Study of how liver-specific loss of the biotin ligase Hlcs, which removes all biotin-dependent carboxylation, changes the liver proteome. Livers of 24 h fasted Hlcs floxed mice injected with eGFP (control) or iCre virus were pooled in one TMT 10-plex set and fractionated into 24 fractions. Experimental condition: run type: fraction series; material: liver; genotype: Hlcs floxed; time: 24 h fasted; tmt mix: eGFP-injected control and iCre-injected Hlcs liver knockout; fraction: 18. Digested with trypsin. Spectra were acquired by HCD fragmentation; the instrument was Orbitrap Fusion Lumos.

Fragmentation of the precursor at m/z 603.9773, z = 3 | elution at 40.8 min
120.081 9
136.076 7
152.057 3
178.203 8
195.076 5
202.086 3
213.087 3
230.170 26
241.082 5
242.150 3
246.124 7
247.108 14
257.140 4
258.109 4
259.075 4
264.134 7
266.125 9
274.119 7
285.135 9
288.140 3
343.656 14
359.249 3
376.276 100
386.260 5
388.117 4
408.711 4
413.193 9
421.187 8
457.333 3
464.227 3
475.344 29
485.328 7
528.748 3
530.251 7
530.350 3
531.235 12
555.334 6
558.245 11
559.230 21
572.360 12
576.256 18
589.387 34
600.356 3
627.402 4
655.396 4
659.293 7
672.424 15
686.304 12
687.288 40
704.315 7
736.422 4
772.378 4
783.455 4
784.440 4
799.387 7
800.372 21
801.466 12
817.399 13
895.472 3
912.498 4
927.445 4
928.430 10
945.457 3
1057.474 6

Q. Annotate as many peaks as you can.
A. 120.081 (immonium F); 136.076 (immonium Y); 230.170 (whole tag); 242.150 (internal-QL); 257.140 (internal-FH-28); 258.109 (internal-QE); 264.134 (a2); 266.125 (internal-HQ); 274.119 (b2-18); 285.135 (internal-FH); 343.656 (b5-18(2+)); 359.249 (y1-17); 376.276 (y1); 413.193 (internal-FHQ); 421.187 (b3-18); 457.333 (y2-18); 464.227 (b7-18(2+)); 475.344 (y2); 528.748 (b8-18(2+)); 558.245 (b4-18); 559.230 (b4-17); 572.360 (y3-17); 576.256 (b4); 589.387 (y3); 659.293 (b10-18(2+)); 672.424 (y4-64); 686.304 (b5-18); 687.288 (b5-17); 704.315 (b5); 736.422 (y4); 799.387 (b6-18); 800.372 (b6-17); 801.466 (y5-64); 817.399 (b6); 927.445 (b7-18); 928.430 (b7-17); 945.457 (b7); 1057.474 (b8-17)

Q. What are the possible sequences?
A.
- QYFHQLQEM[Oxidation]NVK[TMT6plex] (confidence 99%)